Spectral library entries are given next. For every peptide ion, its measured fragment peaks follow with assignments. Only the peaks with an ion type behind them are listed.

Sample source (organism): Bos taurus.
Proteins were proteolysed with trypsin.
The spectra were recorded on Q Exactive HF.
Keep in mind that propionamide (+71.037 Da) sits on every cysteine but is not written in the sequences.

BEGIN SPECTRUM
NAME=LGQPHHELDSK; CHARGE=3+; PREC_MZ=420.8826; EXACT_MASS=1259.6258
peak_mz | relative abundance | annotation
101.0712 | 427 | imm. Q
110.0714 | 360 | imm. H
129.1023 | 523 | y1-H2O
130.0860 | 186 | y1-NH3
143.1177 | 152 | a2
147.1125 | 279 | y1
171.1122 | 145 | b2
216.1355 | 118 | y2-H2O
234.1447 | 1000 | y2
349.1738 | 100 | y3
433.2136 | 178 | y7²⁺
462.2540 | 85 | y4
481.7385 | 519 | y8²⁺
495.2159 | 138 | int(HELD)
537.2499 | 93 | y9-NH3²⁺
574.2796 | 267 | y10²⁺
591.2962 | 73 | y5
728.3547 | 312 | y6
729.3348 | 301 | int(PHHELD)
865.4156 | 78 | y7
962.4670 | 214 | y8
END SPECTRUM
Confidence: 99%